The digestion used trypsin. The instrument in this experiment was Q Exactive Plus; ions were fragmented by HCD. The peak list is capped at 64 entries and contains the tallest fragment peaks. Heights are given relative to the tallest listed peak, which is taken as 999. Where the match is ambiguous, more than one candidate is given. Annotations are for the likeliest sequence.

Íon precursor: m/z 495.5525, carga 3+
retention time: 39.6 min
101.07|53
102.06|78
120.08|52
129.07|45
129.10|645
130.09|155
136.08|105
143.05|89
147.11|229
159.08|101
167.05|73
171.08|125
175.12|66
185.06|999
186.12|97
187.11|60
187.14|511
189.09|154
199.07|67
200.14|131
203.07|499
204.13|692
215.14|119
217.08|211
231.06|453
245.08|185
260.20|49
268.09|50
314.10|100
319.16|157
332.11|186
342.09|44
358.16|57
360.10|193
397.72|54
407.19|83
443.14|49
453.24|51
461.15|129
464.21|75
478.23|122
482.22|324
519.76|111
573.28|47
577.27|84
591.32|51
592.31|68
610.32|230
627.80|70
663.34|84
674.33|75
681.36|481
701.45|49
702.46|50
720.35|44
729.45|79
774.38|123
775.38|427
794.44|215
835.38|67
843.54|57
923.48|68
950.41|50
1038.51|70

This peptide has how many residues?
It contains 13 residues.

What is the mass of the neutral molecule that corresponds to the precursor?
1483.636 Da, the result of (m/z minus 1.00728) times 3.

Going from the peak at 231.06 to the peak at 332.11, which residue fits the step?
gap=101.05; residue=threonine (T); residue mass=101.05

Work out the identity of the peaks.
147.11 y(1) +K
204.13 y(2) +G
319.16 y(3) +D
482.22 y(4) +Y
610.32 y(5) +K
681.36 y(6) +A
794.44 y(7) +I
397.72 y(7)^2+
923.48 y(8) +E
1038.51 y(9) +D
519.76 y(9)^2+
577.27 y(10)^2+ +D
627.80 y(11)^2+ +T
231.06 b(2) +DD
332.11 b(3) +T
129.10 y(1)-H2O
130.09 y(1)-NH3
186.12 y(2)-H2O
187.11 y(2)-NH3
464.21 y(4)-H2O
592.31 y(5)-H2O
663.34 y(6)-H2O
453.24 y(8)-H2O^2+
314.10 b(3)-H2O
203.07 a(2)
189.09 internal DT-CO
199.07 internal DT-H2O
200.14 internal AK
217.08 internal DT
245.08 internal DE
342.09 internal DDE-H2O
358.16 internal DEI
360.10 internal DDE
407.19 internal KYD
461.15 internal TDDE
478.23 internal AKYD
102.06 E immonium
136.08 Y immonium

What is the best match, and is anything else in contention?
1. DDTDDEIAKYDGK - 99%

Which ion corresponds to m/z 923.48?
The peak at m/z 923.48 is assigned to y(8), which represents the last 8 residues (EIAKYDGK), charge 1+.